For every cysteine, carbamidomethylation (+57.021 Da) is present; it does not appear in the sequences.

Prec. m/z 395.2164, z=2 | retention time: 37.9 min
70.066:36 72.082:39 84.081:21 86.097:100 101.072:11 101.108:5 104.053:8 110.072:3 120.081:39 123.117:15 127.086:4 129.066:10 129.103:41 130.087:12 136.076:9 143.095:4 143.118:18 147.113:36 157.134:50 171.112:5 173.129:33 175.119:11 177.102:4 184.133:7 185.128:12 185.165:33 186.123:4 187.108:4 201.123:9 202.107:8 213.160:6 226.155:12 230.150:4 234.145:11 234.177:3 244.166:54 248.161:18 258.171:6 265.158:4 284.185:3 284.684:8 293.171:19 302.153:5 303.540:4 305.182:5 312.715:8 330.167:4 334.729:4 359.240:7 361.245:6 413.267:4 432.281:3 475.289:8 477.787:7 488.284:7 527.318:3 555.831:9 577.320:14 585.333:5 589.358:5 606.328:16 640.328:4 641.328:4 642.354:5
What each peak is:
ion	m/z
imm. P	70.066
imm. L/I	86.097
imm. F	120.081
y1	175.119
a2	177.102
y5^2	293.171
b3	302.153
y3	359.240
y4	488.284
y5	585.333
y6	642.354
Sequences that fit: {"FGPEAIR": 0.98}
Mods: none; Monoisotopic mass: 788.4181 Da; Matched intensity: 27%; Bond coverage: 5 of 6; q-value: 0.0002; Measured neutral mass: 788.418 Da

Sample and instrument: organism=Ectocarpus siliculosus. Experimental condition: strain: Ec32; material: histones from isolated nuclei; extract: acid-extracted histones, SDS-PAGE gel band, protease digest. Proteins were subjected to digestion with trypsin. Acquired on Q Exactive HF-X with HCD.